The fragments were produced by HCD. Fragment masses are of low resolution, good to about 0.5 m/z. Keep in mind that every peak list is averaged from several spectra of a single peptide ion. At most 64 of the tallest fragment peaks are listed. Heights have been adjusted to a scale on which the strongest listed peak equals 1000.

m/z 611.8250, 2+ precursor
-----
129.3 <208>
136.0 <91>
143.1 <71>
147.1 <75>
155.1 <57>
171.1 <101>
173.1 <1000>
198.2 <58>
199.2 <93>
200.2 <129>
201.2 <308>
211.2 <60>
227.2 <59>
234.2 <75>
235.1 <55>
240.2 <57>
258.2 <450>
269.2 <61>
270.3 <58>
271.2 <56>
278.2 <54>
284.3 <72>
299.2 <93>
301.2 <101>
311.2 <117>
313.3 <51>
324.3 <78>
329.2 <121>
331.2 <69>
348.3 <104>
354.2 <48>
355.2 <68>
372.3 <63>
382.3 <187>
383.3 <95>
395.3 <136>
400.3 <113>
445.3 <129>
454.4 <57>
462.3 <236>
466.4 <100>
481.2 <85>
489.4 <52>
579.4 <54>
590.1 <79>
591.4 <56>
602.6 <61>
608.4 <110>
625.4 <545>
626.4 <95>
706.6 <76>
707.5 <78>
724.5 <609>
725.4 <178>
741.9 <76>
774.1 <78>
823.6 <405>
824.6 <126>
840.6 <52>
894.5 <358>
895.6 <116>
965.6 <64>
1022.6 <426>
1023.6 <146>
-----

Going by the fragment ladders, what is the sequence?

Neutral mass 1221.635 Da (precursor m/z 611.8250, 2+).

The y ions, taken from the C-terminus, build up from water plus a proton (19.018):
y1 147.1: +128.1 = K/Q
y2 234.2: +87.1 = S
y3 348.3: +114.1 = N
y4 462.3: +114.0 = N
y5 625.4: +163.1 = Y
y6 724.5: +99.1 = V
y7 823.6: +99.1 = V
y8 894.5: +70.9 = A
y9 965.6: +71.1 = A
y10 1022.6: +57.0 = G
What remains between the final y ion and the whole peptide (MH+)? 200.0 = possibly A + E, or C + P, or L/I + S, or T + V (order not shown)

Take a proton (1.007) as the start and read the b series from the N-terminus:
b2 201.2: +200.2 = possibly A + E, or C + P, or L/I + S, or T + V (order not shown)
b3 258.2: +57.0 = G
b4 329.2: +71.0 = A
b5 400.3: +71.1 = A

Together the steps give [200.2 Da]GAAVVYNNS(K/Q), with each open stretch written as its mass.

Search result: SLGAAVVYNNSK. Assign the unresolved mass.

SL accounts for the 200.2 gap (calc. 200.116).
Total: 1221.635 Da calculated, 1221.635 Da from the precursor.

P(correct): 99%
What each peak is: y1 +K 147.1; y2 +S 234.2; y3 +N 348.3; y4 +N 462.3; y5 +Y 625.4; y6 +V 724.5; y7 +V 823.6; y8 +A 894.5; y9 +A 965.6; y10 +G 1022.6; b2 +SL 201.2; b3 +G 258.2; b4 +A 329.2; b5 +A 400.3; y3-17 331.2; y4-17 445.3; y5-17 608.4; y6-18 706.6; y6-17 707.5; b3-18 240.2; b4-18 311.2; b5-18 382.3; a2 173.1; a4 301.2; a5 372.3; y5 isotope 626.4; y6 isotope 725.4; y7 isotope 824.6; y8 isotope 895.6; y10 isotope 1023.6